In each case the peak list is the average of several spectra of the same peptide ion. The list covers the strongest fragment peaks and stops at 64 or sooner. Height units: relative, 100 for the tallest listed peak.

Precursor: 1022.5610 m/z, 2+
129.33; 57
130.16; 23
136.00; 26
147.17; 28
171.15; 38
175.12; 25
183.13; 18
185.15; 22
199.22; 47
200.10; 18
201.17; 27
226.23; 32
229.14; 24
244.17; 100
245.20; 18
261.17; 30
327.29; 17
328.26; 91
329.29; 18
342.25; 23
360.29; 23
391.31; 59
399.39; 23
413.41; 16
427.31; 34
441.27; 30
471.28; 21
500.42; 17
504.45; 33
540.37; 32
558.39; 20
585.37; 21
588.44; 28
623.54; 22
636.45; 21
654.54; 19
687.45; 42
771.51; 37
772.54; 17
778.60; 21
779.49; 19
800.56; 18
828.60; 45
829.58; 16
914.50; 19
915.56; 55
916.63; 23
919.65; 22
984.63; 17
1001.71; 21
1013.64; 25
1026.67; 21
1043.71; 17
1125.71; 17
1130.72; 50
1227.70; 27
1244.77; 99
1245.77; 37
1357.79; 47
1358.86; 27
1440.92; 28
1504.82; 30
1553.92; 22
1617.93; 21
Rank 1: VVEVLM[+15.9949]INSQSGPGLLFPK
P(correct): 0.99
Chemical formula: C93H154N22O27S
Intensity explained: 62%
Bonds covered: 15 of 18
Order not fixed by the main ion series: P13-L15
Assignments:
147.17	y1
244.17	y2
391.31	y3
504.45	y4
771.51	y7
828.60	y8
915.56	y9
1043.71	y10
1130.72	y11
1244.77	y12
1357.79	y13
1504.82	y14
1617.93	y15
199.22	b2
328.26	b3
427.31	b4
540.37	b5
687.45	b6
800.56	b7
914.50	b8
1001.71	b9
226.23	y2-H2O
1026.67	y10-NH3
1227.70	y12-NH3
984.63	b9-NH3
171.15	a2
399.39	a4
1013.64	prec-H2O²⁺
829.58	y8 isotope
916.63	y9 isotope
1245.77	y12 isotope
1358.86	y13 isotope

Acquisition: Organism: Zea mays. Precursor fragmentation: HCD. Expect fragment mass errors of up to 0.5 m/z.